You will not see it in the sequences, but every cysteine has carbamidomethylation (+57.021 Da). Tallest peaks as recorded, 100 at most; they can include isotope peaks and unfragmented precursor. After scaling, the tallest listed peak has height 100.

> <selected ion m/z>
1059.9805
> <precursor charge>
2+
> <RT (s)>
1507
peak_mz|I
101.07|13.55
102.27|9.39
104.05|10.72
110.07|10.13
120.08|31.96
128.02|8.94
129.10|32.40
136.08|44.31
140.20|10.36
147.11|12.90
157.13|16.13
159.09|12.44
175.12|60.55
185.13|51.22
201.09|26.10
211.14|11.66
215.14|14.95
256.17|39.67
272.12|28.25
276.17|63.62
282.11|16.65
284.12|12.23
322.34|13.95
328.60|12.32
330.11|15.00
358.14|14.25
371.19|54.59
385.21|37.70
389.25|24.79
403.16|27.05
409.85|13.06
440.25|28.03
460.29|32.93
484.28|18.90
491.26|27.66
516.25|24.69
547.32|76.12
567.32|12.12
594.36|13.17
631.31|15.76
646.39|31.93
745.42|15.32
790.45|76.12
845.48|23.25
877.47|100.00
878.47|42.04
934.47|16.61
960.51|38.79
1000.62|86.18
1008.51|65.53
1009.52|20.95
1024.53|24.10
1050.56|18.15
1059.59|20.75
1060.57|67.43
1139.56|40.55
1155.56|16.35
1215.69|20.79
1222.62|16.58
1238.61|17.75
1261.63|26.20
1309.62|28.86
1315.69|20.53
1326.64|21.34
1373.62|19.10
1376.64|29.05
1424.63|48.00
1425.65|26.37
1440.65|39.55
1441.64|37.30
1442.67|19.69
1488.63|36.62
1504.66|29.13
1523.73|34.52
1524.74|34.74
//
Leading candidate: IAAEM(ox)VDSM(ox)MMSGSVSAITR
Confidence: good
Runners-up: IAAEM(ox)VDSMM(ox)MSGSVSAITR (speculative)
The doubt is over which residue is modified.
PTMs: oxidation on M5 and oxidation on M9
Molecular formula: C84H147N23O32S4
Monoisotopic mass: 2117.9465 Da
Mass error: -0.0 ppm
Bonds covered: 15 of 19
Protein: Penicillin-binding protein activator LpoB (VC_1894, Q9KQV4)
Taxon: Vibrio cholerae
Residues whose order the peaks leave open: I1-A2, M5-V6, S8-M9, G13-S14
Peak assignments (top candidate): y1 at 175.12 | y2 at 276.17 | y3 at 389.25 | y4 at 460.29 | y5 at 547.32 | y6 at 646.39 | y8 at 790.45 | y9 at 877.47 | y10 at 1008.51 | y11 at 1139.56 | y13 at 1373.62 | y14 at 1488.63 | b2 at 185.13 | b3 at 256.17 | b4 at 385.21 | b6 at 631.31 | y13-CH4SO at 1309.62 | a2 at 157.13 | int(AE) at 201.09 | int(IT) at 215.14 | int(AAE) at 272.12 | Imm-M at 104.05 | y9 M+1 at 878.47 | y10 M+1 at 1009.52

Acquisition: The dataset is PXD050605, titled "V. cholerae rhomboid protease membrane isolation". This one is from Vibrio cholerae O1 biovar El Tor str. N16961. The sample: strain: N16961; material: membrane fraction; fraction: gel band 10. Cleaved with trypsin. The spectra were recorded on Orbitrap Fusion Lumos.